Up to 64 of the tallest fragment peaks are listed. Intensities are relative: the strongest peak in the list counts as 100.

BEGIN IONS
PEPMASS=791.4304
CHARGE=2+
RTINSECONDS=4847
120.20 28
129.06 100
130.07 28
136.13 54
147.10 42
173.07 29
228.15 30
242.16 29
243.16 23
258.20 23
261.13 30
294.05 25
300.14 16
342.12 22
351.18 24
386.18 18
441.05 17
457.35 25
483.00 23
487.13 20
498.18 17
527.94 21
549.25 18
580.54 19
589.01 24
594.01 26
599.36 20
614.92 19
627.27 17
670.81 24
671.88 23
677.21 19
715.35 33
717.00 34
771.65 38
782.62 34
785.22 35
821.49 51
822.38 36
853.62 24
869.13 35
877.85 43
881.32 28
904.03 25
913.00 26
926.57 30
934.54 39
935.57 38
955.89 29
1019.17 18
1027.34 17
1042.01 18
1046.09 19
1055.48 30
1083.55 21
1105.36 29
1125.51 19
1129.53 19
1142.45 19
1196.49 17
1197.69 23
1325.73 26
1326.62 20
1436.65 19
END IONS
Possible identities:
1) KQELVDALVEYFK (prob. 99%)
Modified residues: none
Theoretical neutral mass: 1580.8450 Da
Precursor error: +0.8 ppm
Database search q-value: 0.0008
Stretches of unproven order: K1-Q2, V5-E10
Peak annotations:
mz,ion
129.06,y1-H2O
136.13,imm(Y)
147.10,y1
782.62,precursor-H2O²⁺
120.20,imm(F)
1325.73,y11
294.05,y2
457.35,y3
1083.55,y9
1326.62,y11 iso1
1436.65,y12-NH3
1125.51,b10
580.54,b5-H2O
386.18,b3
1196.49,y10

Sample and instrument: In terms of species, the sample is from Xenopus laevis. Enzyme: trypsin. Note that the data were acquired on Orbitrap Fusion with HCD fragmentation. Fragment masses are of low resolution, good to about 0.5 m/z.